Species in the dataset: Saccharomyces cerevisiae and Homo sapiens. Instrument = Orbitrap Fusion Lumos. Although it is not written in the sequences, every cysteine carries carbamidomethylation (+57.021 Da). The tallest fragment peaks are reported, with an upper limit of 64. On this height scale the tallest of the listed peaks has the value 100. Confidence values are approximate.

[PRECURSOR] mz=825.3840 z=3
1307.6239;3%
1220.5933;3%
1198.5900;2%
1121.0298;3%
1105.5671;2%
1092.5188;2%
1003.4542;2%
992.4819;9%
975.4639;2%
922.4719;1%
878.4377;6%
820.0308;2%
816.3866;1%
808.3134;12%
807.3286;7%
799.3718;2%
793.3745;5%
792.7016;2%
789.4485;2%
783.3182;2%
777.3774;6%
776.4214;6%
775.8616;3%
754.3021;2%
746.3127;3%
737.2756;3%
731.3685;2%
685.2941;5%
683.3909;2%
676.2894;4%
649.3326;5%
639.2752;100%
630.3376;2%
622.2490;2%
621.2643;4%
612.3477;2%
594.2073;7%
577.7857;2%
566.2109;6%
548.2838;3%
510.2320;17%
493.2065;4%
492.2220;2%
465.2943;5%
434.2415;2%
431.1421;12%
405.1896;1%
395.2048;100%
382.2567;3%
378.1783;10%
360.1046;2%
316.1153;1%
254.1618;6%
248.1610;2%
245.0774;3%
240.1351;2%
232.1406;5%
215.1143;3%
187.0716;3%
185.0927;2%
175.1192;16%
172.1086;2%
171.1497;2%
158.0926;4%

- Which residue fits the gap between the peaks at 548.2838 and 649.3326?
  Taking the difference yields 101.0488, in agreement with threonine (T), residue mass 101.0477.

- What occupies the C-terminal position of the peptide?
  K, lysine.

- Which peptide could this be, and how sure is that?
  #1 RPKT(ph)PASSDFSDLNTQTNWTK [high]
#2 RPKTPASS(ph)DFSDLNTQTNWTK [very low]
#3 RPKTPAS(ph)SDFSDLNTQTNWTK [very low]

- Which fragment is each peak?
  992.4819 y8; 878.4377 y7; 254.1618 b2; 649.3326 y5; 685.2941 b12++; 465.2943 b4-H3PO4; 676.2894 b12-H2O++; 1220.5933 y10; 382.2567 b3; 548.2838 y4; 1307.6239 y11; 434.2415 y3; 248.1610 y2; 1105.5671 y9; 731.3685 b6; 975.4639 y8-NH3; 922.4719 b9-H3PO4

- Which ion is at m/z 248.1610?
  Ion: y2. m/z: 248.1610. Corresponds to the last 2 residues (TK), charge 1+.